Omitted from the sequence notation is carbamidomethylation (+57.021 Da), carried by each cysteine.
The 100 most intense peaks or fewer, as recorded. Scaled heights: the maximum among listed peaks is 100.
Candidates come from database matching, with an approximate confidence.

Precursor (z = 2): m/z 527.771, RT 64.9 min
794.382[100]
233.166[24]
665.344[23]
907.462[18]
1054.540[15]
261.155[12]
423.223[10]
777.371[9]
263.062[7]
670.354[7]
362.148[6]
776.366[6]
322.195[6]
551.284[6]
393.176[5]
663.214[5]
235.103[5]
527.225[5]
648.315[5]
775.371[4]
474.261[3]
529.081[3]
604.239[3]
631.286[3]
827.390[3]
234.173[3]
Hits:
1. FLENQTFR (0.99)
PTMs: none
Elemental formula: C48H71N13O14
Monoisotopic mass: 1053.5243 Da
Intensity explained: 65%
Bonds covered: 4 of 7
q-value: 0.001
Observed mass: 1053.527 Da
Order not fixed by the main ion series: Q5-R8
Peak labels:
ion	m/z
a2	233.17
b2	261.16
y4	551.28
y5-NH3	648.32
y5	665.34
y6-H2O	776.37
y6	794.38
y7	907.46

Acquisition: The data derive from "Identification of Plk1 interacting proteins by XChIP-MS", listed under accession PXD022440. The sample comes from Xenopus laevis. Formaldehyde cross-linked nuclei, sonication, immunoprecipitation with anti-Plk1 or pre-immune serum on protein A Sepharose, short SDS-PAGE, in-gel trypsin digestion; nanoRSLC C18 75 cm, 180 min gradient, TripleTOF 4600, DDA top 20 CID. Recorded for this sample: material: chromatin immunoprecipitate from sperm nuclei replicated in egg extract; extract: formaldehyde cross-linked chromatin immunoprecipitation, in-gel tryptic digest. Cleavage enzyme: trypsin. The mass spectrometer used for acquisition was TripleTOF 4600.